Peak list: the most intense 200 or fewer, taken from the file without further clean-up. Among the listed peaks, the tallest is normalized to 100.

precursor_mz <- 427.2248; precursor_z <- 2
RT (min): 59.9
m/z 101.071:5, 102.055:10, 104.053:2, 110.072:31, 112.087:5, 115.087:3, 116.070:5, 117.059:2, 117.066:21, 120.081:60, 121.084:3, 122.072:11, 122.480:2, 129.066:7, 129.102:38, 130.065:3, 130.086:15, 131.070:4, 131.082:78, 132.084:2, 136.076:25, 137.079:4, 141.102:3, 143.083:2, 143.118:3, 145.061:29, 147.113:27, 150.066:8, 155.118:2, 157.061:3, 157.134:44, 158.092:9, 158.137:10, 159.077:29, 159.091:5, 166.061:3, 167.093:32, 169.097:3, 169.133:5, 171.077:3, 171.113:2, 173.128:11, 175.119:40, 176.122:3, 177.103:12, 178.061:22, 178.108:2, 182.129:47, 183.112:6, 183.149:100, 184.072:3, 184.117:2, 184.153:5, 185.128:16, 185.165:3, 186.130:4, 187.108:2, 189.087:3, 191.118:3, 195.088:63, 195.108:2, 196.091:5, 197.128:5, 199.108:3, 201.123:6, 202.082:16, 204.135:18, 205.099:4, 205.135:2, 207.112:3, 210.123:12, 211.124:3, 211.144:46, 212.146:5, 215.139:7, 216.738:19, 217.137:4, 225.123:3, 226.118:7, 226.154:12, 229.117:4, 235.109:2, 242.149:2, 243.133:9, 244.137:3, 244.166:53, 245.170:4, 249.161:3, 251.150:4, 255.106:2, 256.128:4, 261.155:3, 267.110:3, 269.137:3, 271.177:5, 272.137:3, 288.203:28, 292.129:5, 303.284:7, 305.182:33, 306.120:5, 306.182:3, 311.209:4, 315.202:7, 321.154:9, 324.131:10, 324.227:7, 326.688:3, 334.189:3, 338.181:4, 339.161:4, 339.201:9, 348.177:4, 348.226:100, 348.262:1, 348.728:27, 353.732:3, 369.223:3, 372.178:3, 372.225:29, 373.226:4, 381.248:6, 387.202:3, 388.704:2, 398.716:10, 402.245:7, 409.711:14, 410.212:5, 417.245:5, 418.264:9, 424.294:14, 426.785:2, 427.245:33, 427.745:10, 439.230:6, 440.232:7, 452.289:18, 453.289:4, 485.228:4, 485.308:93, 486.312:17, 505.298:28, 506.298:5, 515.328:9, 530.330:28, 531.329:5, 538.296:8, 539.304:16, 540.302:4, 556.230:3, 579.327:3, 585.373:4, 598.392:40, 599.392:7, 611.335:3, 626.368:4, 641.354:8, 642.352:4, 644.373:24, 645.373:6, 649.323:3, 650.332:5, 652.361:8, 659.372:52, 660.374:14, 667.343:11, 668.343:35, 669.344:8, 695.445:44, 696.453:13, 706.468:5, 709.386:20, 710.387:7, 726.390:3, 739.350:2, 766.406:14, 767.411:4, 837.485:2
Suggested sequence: SGGFSITGK - 99%
PTMs: none; Monoisotopic mass: 852.4341 Da; Error: +1.1 ppm; Explained intensity: 17%; Backbone bonds with an ion: 8 of 8; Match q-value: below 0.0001; Protein: G-protein coupled receptor-associated protein LMBRD2 (LMBRD2, Q68DH5); Taxon: Homo sapiens; Precursor neutral mass: 852.435 Da
Ion assignments: {"120.081": "immonium F", "129.102": "y1-H2O", "305.182": "y3", "145.061": "b2", "505.298": "y5", "147.113": "y1", "117.066": "a2", "709.386": "y7", "204.135": "y2", "202.082": "b3", "130.086": "y1-NH3", "766.406": "y8", "418.264": "y4", "652.361": "y6", "710.387": "y7 iso1", "201.123": "y4-NH3^2+", "506.298": "y5 iso1", "767.411": "y8 iso1", "306.182": "y3 iso1", "326.688": "y6^2+", "121.084": "immonium F iso1", "184.072": "b3-H2O", "187.108": "y2-NH3"}

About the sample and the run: Material from Homo sapiens was analysed. Sample conditions: material: brain tissue; clinical group: idiopathic Parkinson's disease. The protease here was trypsin. Fragment spectra were generated by HCD and measured on Q Exactive HF.